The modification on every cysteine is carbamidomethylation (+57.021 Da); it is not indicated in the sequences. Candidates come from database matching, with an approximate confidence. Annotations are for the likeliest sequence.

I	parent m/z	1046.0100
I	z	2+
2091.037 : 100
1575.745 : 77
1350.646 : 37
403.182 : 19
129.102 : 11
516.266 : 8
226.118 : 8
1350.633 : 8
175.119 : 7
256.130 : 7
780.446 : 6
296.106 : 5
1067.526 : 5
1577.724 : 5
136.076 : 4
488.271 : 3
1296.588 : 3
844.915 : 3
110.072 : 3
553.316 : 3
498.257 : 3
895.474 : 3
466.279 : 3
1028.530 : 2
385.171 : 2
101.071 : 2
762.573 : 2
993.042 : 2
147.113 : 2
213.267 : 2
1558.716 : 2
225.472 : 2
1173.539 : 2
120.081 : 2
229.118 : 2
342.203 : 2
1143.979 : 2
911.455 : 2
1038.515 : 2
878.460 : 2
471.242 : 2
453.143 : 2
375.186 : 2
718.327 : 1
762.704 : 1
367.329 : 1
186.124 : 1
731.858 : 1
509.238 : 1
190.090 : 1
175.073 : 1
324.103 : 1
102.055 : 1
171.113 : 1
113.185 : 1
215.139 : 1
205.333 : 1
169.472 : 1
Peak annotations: immonium Q = 101.071; immonium E = 102.055; immonium H = 110.072; b2 = 175.073; y1 = 175.119; internal PQ = 226.118; internal VE = 229.118; b3-H2O = 256.130; internal VEL = 342.203; a4 = 375.186; b4-H2O = 385.171; b4 = 403.182; a5 = 488.271; b5-H2O = 498.257; internal PQPAD = 509.238; b5 = 516.266; y4 = 553.316; y6 = 780.446; y15(2+) = 844.915; y7-NH3 = 878.460; y7 = 895.474; y9 = 1067.526; y12 = 1350.646; y14-NH3 = 1558.716; y14 = 1575.745
Rank 1: SSVELPQPADGDDQVLQHR (prob. 99%)
Modified residues: none
Elemental formula: C87H139N27O33
Intensity explained: 54%
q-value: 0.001

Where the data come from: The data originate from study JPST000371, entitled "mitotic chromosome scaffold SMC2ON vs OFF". Species sampled: Gallus gallus. Enzyme: trypsin. The peptides were measured on LTQ Orbitrap Velos.